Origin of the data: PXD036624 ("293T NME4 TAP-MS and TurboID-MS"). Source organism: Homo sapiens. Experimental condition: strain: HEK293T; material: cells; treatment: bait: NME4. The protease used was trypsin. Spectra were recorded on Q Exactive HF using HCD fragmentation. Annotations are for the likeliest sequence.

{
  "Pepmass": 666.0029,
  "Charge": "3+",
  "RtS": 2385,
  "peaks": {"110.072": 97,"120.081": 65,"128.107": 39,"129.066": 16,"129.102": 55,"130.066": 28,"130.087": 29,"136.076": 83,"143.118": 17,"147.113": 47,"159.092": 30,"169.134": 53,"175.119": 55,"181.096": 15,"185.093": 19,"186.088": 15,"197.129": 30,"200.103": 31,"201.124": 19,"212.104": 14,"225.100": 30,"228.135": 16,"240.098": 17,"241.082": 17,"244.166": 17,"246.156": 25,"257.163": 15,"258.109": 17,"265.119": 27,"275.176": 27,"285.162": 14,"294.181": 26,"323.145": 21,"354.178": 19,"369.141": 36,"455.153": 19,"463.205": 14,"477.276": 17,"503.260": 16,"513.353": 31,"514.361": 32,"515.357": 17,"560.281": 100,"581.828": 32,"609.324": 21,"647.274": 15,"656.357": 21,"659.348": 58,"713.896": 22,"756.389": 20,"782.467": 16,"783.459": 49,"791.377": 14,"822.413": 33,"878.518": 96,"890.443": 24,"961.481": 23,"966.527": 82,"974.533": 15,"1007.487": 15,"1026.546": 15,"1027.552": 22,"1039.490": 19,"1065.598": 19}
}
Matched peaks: 110.072 -> imm. H | 129.102 -> y1-H2O | 130.087 -> y1-NH3 | 147.113 -> y1 | 240.098 -> b2-H2O | 241.082 -> b2-NH3 | 257.163 -> y2-H2O | 258.109 -> b2 | 275.176 -> y2 | 369.141 -> b3-NH3 | 756.389 -> y14 2+ | 791.377 -> y6 | 890.443 -> y7 | 961.481 -> y8
Peptide candidates:
1. QEQVTAAVAHAVEQQMQK | 90%
Elemental formula: C83H138N26O29S; Error: +1.2 ppm; Cleavages seen: 7 of 17; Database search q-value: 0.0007; Species: Homo sapiens; Stretches of unproven order: Q1-E2, Q3-V4, T5-H10, E13-M16